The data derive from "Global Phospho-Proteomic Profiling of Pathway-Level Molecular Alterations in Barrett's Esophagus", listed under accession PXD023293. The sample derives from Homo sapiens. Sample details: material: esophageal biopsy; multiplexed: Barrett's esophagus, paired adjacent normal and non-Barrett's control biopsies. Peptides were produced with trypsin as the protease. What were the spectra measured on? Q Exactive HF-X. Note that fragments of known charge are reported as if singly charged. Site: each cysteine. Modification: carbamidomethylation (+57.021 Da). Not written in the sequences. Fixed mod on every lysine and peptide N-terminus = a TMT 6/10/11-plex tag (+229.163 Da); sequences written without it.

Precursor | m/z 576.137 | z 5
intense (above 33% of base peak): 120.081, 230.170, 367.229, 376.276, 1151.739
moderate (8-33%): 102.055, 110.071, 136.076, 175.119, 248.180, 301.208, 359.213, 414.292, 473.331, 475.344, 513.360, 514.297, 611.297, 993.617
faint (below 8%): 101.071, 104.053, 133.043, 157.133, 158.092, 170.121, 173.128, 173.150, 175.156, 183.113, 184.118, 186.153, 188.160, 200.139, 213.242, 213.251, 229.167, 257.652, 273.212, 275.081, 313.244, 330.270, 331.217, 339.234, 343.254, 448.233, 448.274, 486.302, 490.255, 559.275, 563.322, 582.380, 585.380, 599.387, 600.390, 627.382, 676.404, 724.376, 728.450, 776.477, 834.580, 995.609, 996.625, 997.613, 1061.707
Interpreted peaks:
imm(E)	102.055
imm(H)	110.071
imm(F)	120.081
b(1)(2+)	184.118
cleaved tag	230.170
b(2)(2+)	257.652
a(1)	339.234
b(1)	367.229
y(1)	376.276
a(2)	486.302
b(2)	514.297
a(3)	599.387
b(3)	627.382
y(3)	834.580
y(5)	1061.707
Leading candidate: HFLEESEKEDLNITKK (90%)
Molecular formula: C118[13C]16H218N26[15N]4O38
Calculated monoisotopic mass: 2875.6466 Da
Backbone bonds with an ion: 6 of 15
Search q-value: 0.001
Source protein: Metalloendopeptidase OMA1, mitochondrial (OMA1, Q96E52)
Position in protein: 483-498
Species: Homo sapiens
Order taken from the database: E4-L11, N12-I13, T14-K15